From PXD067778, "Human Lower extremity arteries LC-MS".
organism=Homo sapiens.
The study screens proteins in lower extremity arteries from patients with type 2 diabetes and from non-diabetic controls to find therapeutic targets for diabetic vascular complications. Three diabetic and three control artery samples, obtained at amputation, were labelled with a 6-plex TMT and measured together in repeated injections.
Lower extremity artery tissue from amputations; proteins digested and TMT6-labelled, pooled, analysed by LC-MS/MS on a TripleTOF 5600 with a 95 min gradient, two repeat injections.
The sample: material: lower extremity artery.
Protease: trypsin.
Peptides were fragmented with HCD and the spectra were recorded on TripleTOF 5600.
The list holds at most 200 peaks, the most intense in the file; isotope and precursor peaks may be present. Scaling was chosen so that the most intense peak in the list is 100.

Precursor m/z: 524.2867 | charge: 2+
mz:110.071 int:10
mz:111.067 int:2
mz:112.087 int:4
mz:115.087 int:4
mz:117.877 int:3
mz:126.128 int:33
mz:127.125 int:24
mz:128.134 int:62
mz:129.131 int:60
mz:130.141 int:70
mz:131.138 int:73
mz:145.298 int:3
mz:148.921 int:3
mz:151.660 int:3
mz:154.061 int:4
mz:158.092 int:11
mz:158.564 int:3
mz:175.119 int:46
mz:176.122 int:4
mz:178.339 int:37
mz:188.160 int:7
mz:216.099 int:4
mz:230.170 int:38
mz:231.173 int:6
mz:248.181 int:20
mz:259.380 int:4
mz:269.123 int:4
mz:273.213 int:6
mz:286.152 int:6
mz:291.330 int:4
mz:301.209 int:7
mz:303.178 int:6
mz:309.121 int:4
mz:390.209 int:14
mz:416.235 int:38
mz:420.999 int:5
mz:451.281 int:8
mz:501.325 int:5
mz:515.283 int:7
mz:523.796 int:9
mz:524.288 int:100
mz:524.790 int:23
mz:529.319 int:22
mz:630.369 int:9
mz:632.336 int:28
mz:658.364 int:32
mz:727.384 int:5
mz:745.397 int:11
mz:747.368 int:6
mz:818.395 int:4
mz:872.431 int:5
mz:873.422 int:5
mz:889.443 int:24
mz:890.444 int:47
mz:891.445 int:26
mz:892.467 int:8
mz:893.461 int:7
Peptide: [+229.1629]-ADLESQR
Assignment confidence: 0.99
Modified residues: a TMT 6/10/11-plex tag on the N-terminus
Molecular formula: C40[13C]4H75N12[15N]O16
Monoisotopic mass: 1046.5559 Da
Mass error: +2.8 ppm
Intensity explained: 74%
Backbone bonds with an ion: 6 of 6
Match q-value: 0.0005
Source protein: Ras-related protein R-Ras (RRAS, P10301)
Measured neutral mass: 1046.559 Da
Order taken from the database: none
Labelled peaks: 112.087 Imm-R-NH3, 126.128 reporter ion, 127.125 reporter ion, 128.134 reporter ion, 129.131 reporter ion, 130.141 reporter ion, 131.138 reporter ion, 158.092 y1-NH3, 175.119 y1, 176.122 y1 M+1, 216.099 internal SQ, 230.170 cleaved tag, 231.173 cleaved tag M+1, 273.213 a1, 286.152 y2-NH3, 301.209 b1, 303.178 y2, 390.209 y3, 416.235 b2, 501.325 a3, 515.283 p-H2O^2, 524.288 p^2, 524.790 p^2 M+1, 529.319 b3, 630.369 a4, 632.336 y5, 658.364 b4, 727.384 b5-H2O, 745.397 b5, 747.368 y6